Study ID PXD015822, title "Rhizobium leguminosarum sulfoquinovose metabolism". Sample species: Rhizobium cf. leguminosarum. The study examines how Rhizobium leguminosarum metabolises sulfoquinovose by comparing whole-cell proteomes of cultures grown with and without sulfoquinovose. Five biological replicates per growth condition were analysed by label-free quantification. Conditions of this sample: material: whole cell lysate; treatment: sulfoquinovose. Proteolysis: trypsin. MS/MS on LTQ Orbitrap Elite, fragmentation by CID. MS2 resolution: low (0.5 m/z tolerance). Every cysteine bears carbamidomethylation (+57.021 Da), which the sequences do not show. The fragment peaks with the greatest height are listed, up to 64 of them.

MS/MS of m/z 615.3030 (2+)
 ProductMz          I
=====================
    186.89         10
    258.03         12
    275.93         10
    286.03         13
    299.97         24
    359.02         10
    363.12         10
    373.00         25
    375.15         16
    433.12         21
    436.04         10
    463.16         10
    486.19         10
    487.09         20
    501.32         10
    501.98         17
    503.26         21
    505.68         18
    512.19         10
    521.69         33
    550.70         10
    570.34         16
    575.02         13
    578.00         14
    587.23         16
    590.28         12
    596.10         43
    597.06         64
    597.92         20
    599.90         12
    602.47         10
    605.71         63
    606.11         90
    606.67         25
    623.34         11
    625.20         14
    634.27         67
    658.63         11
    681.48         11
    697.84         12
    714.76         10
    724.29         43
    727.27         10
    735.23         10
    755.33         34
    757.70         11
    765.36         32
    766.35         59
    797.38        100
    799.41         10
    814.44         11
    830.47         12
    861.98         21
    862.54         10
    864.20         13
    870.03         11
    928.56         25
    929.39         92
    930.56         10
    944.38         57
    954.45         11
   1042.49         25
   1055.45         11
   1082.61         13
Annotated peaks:
797.38	y6
606.11	parent-H2O++
634.27	y5
944.38	y7
596.10	b5
433.12	b4
503.26	y4
375.15	y3
286.03	b3
258.03	a3 or y2-H2O
1055.45	b9
954.45	b8
727.27	b6
486.19	y4-NH3
Rank 1: N[Deamidated]GLFYMQVTR - 98%
Molecular formula: C55H84N14O16S
Calculated monoisotopic mass: 1228.5910 Da
Mass error: +0.3 ppm
Intensity explained: 33%
Cleavages seen: 7 of 9
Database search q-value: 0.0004
Neutral mass: 1228.591 Da
Order taken from the database: N1-L3